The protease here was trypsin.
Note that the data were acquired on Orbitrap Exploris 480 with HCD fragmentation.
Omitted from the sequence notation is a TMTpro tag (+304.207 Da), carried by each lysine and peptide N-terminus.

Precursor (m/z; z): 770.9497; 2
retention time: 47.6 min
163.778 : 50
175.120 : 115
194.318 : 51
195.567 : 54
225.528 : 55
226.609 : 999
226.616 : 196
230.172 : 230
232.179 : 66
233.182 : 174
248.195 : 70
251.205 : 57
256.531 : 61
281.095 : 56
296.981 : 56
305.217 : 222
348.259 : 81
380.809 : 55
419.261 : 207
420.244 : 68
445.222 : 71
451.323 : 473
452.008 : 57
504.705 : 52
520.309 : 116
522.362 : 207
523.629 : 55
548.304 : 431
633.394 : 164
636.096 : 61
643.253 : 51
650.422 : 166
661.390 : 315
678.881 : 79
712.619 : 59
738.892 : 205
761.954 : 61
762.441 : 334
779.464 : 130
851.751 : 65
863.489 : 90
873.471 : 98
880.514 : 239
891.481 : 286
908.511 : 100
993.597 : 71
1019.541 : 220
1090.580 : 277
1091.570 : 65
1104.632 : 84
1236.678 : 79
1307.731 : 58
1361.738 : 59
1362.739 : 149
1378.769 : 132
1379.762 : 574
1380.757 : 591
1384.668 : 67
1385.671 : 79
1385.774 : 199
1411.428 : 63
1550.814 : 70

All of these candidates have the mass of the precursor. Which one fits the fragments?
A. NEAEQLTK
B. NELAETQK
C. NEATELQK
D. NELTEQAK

Candidate D: NELTEQAK. b and y ions matched in the spectrum: 5 for A, 7 for B, 5 for C and 13 for D.

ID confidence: near certain, 99%
What each peak is: 451.32 [y1], 548.30 [b2], 762.44 [b4], 661.39 [b3], 891.48 [b5], 1090.58 [b7], 880.51 [y5], 305.22 [intact tag], 1019.54 [b6], 522.36 [y2], 419.26 [b1], 650.42 [y3], 633.39 [a3], 779.46 [y4], 520.31 [a2], 873.47 [b5-18], 863.49 [y5-17], 1104.63 [y7-18], 993.60 [y6]